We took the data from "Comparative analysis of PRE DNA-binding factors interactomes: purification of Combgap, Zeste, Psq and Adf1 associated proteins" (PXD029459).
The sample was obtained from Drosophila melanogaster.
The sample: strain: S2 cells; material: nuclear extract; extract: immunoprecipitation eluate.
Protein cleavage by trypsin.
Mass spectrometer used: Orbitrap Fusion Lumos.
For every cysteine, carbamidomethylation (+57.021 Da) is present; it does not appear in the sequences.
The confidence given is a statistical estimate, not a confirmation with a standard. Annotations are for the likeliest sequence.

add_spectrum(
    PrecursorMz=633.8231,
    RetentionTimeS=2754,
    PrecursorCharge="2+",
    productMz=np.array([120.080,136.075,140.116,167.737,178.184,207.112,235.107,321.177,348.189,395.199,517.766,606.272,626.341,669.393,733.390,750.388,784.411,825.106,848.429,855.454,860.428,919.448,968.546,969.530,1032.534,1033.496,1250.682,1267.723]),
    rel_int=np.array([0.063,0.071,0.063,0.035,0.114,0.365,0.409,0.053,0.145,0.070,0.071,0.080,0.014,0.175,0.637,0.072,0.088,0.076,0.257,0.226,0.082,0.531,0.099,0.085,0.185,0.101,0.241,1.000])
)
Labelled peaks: 733.390 [y6], 919.448 [y8], 235.107 [b2], 207.112 [a2], 848.429 [y7], 855.454 [y8-CH4SO], 1032.534 [y9], 669.393 [y6-CH4SO], 348.189 [b3], 395.199 [y3], 120.080 [Imm-F]
Shortlist: {"SFIADPLQTM[Oxidation]K": "confident"}
PTMs: oxidation on M10
Molecular formula: C56H91N13O18S
Theoretical neutral mass: 1265.6326 Da
Explained intensity: 57%
Cleavages seen: 5 of 10
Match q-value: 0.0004
Source protein: RE66761p (Tom70, Q8MT29)
Position in protein: 239-249
Residues the ladder does not order: S1-F2, P6-Q8, T9-K11